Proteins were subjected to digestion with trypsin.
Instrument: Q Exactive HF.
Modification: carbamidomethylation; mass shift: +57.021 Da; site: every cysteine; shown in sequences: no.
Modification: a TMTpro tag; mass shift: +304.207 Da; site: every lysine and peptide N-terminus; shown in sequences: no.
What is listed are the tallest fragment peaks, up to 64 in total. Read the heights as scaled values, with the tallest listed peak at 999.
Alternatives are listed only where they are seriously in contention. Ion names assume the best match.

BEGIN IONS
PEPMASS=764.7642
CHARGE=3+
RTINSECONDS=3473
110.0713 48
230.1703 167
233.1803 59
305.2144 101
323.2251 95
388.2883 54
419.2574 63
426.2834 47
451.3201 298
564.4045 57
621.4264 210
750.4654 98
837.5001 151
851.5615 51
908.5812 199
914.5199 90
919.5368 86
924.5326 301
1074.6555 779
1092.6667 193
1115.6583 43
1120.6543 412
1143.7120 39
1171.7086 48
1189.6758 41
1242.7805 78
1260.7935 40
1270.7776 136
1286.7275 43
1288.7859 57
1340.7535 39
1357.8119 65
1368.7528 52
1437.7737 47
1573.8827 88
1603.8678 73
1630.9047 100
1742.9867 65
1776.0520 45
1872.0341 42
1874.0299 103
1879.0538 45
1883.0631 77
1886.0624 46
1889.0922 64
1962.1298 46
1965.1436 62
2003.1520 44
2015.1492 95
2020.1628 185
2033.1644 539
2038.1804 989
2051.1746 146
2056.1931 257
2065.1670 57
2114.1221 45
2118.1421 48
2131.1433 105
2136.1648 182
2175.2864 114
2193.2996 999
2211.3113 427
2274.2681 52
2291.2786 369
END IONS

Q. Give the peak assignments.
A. 451.3201 y1, 564.4045 y2, 621.4264 y3, 750.4654 y4, 837.5001 y5, 924.5326 y6, 1120.6543 y8, 1874.0299 y12, 419.2574 b1, 851.5615 b2, 426.2834 b2^2, 908.5812 b3, 1368.7528 b7, 1189.6758 y9-H3PO4, 1286.7275 y10-H3PO4, 1776.0520 y12-H3PO4, 1074.6555 b5-H3PO4, 1171.7086 b6-H3PO4, 1270.7776 b7-H3PO4, 1357.8119 b8-H3PO4, 1437.7737 b8-H2O, 1573.8827 b10-H3PO4, 1630.9047 b11-H3PO4, 1340.7535 a7, 305.2144 whole tag

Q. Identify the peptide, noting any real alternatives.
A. NKGPS[Phospho]PVSSEGIK
Est. probability: 99%
Also possible: none

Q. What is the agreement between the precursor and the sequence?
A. By calculation the m/z is 764.7642, which means an error of 0.0 ppm.

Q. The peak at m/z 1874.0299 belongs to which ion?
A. That's y12 at m/z 1874.0299, in other words the last 12 residues (KGPSPVSSEGIK), charge 1+.